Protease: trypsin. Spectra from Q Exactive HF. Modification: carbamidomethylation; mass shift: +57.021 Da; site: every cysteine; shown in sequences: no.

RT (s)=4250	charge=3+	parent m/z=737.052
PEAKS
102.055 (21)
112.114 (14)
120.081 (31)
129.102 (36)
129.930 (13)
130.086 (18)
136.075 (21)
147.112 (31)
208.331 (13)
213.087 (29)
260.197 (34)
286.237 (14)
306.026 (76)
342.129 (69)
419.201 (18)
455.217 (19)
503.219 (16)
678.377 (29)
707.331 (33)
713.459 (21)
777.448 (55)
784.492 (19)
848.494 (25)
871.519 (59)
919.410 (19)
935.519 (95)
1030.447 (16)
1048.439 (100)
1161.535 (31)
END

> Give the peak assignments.
147.112 → y1
260.197 → y2
678.377 → y6
777.448 → y7
848.494 → y8
935.519 → y9
707.331 → b7
919.410 → b9
1048.439 → b10
1161.535 → b11
129.102 → y1-H2O
130.086 → y1-NH3
784.492 → y8-CH4SO
871.519 → y9-CH4SO
1030.447 → b10-H2O
213.087 → internal PD
342.129 → internal PDE
102.055 → immonium E
120.081 → immonium F

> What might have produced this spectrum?
GGFKDTTPDELLSAVM(+15.99)TAVLK - near certain, 99%

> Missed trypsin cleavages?
1, C-terminal to K4.

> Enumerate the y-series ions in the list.
y1, y2, y6, y7, y8 and y9.